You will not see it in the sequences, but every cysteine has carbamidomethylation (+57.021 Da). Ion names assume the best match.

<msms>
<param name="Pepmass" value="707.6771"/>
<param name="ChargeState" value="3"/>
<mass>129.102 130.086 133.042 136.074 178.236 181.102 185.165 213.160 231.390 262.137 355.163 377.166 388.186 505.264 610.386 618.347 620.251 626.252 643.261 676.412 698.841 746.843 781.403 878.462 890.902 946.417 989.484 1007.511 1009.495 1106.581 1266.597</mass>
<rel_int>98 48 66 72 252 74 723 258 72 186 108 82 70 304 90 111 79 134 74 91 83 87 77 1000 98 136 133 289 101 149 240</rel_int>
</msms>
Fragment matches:
* 129.102 = y1-H2O
* 130.086 = y1-NH3
* 133.042 = imm C(cam)
* 136.074 = imm Y
* 185.165 = a2
* 213.160 = b2
* 262.137 = y2
* 377.166 = y3
* 505.264 = y4
* 618.347 = y5
* 746.843 = y12-NH3^2
* 781.403 = y6
* 878.462 = y7
* 890.902 = y15^2
* 946.417 = y16-NH3^2
* 989.484 = y8-H2O
* 1007.511 = y8
* 1106.581 = y9
* 1266.597 = y10
Proposed peptide: VLQGDVNECVEPYIKDDK
Reliability: firm
Could also be: none found
Modifications: only the fixed ones; Chemical formula: C91H145N23O33S; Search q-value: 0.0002

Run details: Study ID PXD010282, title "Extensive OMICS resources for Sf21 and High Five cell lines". The study's record names Spodoptera frugiperda and Trichoplusia ni. Sample details: strain: High Five; material: cells; extract: tryptic peptides, high pH reversed-phase prefractionated; method: MaxQuant Andromeda peak list, HCD FTMS. Proteins were cut into peptides with trypsin. Fragment m/z values are singly charged equivalents where a charge could be assigned, and as recorded otherwise.